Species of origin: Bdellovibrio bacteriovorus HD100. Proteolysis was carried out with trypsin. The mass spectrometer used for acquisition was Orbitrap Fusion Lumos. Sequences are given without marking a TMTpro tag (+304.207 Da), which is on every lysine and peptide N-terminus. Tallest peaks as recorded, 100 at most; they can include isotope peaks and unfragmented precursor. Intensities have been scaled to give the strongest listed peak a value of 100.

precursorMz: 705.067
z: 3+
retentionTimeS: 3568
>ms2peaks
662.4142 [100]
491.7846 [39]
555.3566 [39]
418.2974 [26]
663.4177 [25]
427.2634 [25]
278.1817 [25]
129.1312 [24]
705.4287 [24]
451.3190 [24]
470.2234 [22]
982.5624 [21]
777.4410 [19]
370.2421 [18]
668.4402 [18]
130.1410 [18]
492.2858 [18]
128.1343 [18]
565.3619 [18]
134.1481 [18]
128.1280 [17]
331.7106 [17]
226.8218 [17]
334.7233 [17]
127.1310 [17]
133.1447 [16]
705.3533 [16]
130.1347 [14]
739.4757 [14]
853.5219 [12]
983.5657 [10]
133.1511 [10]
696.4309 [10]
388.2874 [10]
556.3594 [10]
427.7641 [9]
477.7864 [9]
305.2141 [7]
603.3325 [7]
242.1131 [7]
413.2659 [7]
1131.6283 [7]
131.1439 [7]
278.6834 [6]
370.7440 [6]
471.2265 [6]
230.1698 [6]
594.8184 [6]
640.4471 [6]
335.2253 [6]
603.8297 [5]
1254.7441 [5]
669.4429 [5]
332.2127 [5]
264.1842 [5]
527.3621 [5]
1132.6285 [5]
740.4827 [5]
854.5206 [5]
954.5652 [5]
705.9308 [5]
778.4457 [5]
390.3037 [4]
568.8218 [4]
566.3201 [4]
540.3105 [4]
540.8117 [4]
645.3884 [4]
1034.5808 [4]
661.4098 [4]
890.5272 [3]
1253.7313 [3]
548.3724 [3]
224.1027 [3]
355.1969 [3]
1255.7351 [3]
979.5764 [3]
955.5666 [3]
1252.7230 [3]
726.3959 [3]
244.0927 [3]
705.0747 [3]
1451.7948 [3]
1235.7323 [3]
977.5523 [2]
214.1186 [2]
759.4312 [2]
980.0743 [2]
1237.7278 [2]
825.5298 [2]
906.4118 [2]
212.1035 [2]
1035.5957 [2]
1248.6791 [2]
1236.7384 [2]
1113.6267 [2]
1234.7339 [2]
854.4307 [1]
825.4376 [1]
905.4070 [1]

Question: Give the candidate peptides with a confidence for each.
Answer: LHLANEPGSLDPNK (very high, 99%)

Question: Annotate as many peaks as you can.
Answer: 127.1310 = reporter ion | 128.1280 = reporter ion | 128.1343 = reporter ion | 129.1312 = reporter ion | 130.1347 = reporter ion | 130.1410 = reporter ion | 131.1439 = reporter ion | 133.1447 = reporter ion | 133.1511 = reporter ion | 134.1481 = reporter ion | 212.1035 = internal PN | 224.1027 = internal PGS-H2O | 242.1131 = internal PGS | 244.0927 = internal NE | 278.1817 = b2++ | 278.6834 = b2++ iso1 | 305.2141 = intact tag | 331.7106 = y3++ | 332.2127 = y3++ iso1 | 334.7233 = b3++ | 335.2253 = b3++ iso1 | 355.1969 = internal PGSL | 370.2421 = b4++ | 370.7440 = b4++ iso1 | 390.3037 = a1+ | 418.2974 = b1+ | 427.2634 = b5++ | 427.7641 = b5++ iso1 | 451.3190 = y1+ | 470.2234 = internal PGSLD | 471.2265 = internal PGSLD iso1 | 491.7846 = b6++ | 492.2858 = b6++ iso1 | 527.3621 = a2+ | 540.3105 = b7++ | 540.8117 = b7++ iso1 | 555.3566 = b2+ | 556.3594 = b2+ iso1 | 565.3619 = y2+ | 566.3201 = y8++ | 568.8218 = b8++ | 603.3325 = b9-H2O++ | 603.8297 = b9-H2O++ iso1 | 640.4471 = a3+ | 645.3884 = y3-NH3+ | 662.4142 = y3+ | 663.4177 = y3+ iso1 | 668.4402 = b3+ | 669.4429 = b3+ iso1 | 726.3959 = b11++ | 739.4757 = b4+ | 740.4827 = b4+ iso1 | 759.4312 = y4-H2O+ | 777.4410 = y4+ | 778.4457 = y4+ iso1 | 825.5298 = a5+ | 853.5219 = b5+ | 854.5206 = b5+ iso1 | 890.5272 = y5+ | 954.5652 = a6+ | 955.5666 = a6+ iso1 | 977.5523 = y6+ | 982.5624 = b6+ | 983.5657 = b6+ iso1 | 1034.5808 = y7+ | 1113.6267 = y8-H2O+ | 1131.6283 = y8+ | 1132.6285 = y8+ iso1